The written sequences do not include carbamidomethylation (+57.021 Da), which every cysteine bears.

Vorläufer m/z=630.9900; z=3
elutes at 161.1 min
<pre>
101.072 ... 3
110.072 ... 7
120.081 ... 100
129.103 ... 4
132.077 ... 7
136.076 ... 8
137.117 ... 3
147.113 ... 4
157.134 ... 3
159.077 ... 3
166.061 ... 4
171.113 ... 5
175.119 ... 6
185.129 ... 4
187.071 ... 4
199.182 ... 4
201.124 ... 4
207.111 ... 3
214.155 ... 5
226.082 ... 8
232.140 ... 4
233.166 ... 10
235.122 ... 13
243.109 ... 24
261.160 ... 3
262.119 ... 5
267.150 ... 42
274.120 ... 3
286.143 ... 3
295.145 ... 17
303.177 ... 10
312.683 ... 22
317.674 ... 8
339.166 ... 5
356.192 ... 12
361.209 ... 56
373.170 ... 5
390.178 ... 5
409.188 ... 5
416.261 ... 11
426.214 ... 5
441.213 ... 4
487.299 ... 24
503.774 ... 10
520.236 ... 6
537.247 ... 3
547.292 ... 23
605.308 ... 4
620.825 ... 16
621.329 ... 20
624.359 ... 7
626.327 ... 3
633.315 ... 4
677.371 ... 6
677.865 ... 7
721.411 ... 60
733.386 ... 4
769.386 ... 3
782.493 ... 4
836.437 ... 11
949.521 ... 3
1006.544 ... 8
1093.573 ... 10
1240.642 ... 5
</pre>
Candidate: FFNQLFSGLDPHALAGR isolated at M+1 (80%); else FFNQ[+0.9840]LFSGLDPHALAGR (10%)
Source protein: Cysteine sulfinic acid decarboxylase (CSAD, Q9Y600)
Protein's organism: Homo sapiens
Precursor neutral mass: 1889.948 Da (M+1 peak)
Annotation (top candidate): 101.072: imm(Q), 110.072: imm(H), 120.081: imm(F), 157.134: internal AL-CO, 171.113: internal GL, 175.119: y_1, 185.129: internal AL, 232.140: y_2, 233.166: internal LF-CO, 243.109: internal NQ, 261.160: internal LF, 262.119: internal FN, 267.150: a_2, 295.145: b_2, 303.177: y_3, 312.683: y_6^2, 356.192: internal NQL, 361.209: y_7^2, 373.170: internal SGLD, 390.178: internal FNQ, 409.188: b_3, 416.261: y_4, 487.299: y_5, 503.774: y_10^2, 537.247: b_4, 547.292: y_11^2, 620.825: y_12^2, 621.329: y_12^2 M+1, 624.359: y_6, 677.371: y_13^2, 721.411: y_7, 836.437: y_8, 949.521: y_9, 1006.544: y_10, 1093.573: y_11, 1240.642: y_12

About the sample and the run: Sampled organism(s): Homo sapiens. Recorded for this sample: material: prostate tissue, FFPE radical prostatectomy; method: Super-SILAC spike-in standard, Q Exactive; extract: whole cell protein extract, FASP digest, SAX fractionation. Peptides were produced with trypsin as the protease. The experiment used HCD for fragmentation.